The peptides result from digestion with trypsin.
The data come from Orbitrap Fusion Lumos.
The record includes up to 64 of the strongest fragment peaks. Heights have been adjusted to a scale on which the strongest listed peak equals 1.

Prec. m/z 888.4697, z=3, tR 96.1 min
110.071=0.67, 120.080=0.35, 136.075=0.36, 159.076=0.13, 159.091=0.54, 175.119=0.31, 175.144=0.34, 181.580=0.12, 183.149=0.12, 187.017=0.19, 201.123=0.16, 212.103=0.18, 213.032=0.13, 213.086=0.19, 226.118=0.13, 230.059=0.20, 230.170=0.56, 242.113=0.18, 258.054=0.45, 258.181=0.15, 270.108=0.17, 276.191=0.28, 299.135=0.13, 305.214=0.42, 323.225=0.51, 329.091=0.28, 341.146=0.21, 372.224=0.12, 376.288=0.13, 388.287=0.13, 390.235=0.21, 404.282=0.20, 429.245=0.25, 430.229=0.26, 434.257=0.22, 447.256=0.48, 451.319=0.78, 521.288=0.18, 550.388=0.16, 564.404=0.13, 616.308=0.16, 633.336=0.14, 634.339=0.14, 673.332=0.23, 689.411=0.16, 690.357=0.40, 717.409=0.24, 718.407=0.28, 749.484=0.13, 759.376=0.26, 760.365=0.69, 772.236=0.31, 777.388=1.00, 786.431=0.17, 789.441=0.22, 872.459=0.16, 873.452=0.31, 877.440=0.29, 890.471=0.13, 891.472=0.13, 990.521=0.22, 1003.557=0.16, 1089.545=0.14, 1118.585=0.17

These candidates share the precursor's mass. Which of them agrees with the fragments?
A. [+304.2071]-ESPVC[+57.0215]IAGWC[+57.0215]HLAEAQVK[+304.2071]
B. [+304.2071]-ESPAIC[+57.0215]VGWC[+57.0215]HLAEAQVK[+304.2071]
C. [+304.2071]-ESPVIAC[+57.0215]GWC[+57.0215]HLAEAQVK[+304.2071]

Answer: A
The b and y ions that match come to 9 for A, 6 for B and 7 for C.

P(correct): 99%
Annotation:
451.319  y1+
110.071  imm(H)
159.091  imm(W)
305.214  intact tag
877.440  b5+
717.409  b4+
434.257  b1+
990.521  b6+
521.288  b2+
1118.585  b8+
550.388  y2+
689.411  a4+
749.484  y4+